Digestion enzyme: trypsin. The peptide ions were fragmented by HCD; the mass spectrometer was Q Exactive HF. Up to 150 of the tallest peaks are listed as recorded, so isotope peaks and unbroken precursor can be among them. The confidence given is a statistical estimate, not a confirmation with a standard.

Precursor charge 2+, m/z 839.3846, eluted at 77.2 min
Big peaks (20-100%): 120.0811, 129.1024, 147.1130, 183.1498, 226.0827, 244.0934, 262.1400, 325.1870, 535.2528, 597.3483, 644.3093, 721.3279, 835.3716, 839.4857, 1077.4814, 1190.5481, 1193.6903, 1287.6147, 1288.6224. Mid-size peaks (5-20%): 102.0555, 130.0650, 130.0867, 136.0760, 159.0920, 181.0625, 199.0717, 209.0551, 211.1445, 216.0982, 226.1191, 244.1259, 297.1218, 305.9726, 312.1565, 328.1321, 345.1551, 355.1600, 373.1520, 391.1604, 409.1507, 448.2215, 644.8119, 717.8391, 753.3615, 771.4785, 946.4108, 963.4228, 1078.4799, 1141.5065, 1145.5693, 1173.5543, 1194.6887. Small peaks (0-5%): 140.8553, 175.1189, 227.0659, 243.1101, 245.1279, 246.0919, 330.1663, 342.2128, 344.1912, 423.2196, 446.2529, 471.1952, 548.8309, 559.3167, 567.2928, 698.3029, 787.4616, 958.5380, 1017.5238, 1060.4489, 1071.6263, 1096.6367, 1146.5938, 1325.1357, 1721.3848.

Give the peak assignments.
* 102.0555 = a_1
* 120.0811 = imm. F
* 129.1024 = y_1-H2O
* 130.0867 = y_1-NH3
* 147.1130 = y_1
* 159.0920 = imm. W
* 183.1498 = int. PL-CO
* 211.1445 = int. PL
* 216.0982 = a_2
* 226.0827 = b_2-H2O
* 227.0659 = b_2-NH3
* 243.1101 = int. NQ
* 244.0934 = b_2
* 244.1259 = y_2-H2O
* 245.1279 = int. FP
* 262.1400 = y_2
* 325.1870 = int. PLN
* 373.1520 = b_3-H2O
* 391.1604 = b_3
* 448.2215 = y_3
* 471.1952 = b_4-NH3
* 535.2528 = y_4
* 567.2928 = int. PLNQN
* 644.3093 = y_10++
* 644.8119 = y_10++ iso1
* 698.3029 = b_6-NH3
* 717.8391 = y_11++
* 721.3279 = y_5
* 835.3716 = y_6
* 946.4108 = y_7-NH3
* 963.4228 = y_7
* 1060.4489 = y_8-NH3
* 1077.4814 = y_8
* 1078.4799 = y_8 iso1
* 1190.5481 = y_9
* 1287.6147 = y_10
* 1288.6224 = y_10 iso1

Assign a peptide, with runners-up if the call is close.
ENFPLNQNWSWDK [99%]

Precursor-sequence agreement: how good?
The theoretical value, m/z 839.3864, yields a relative error of -2.2 ppm.

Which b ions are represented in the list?
b2 and b3.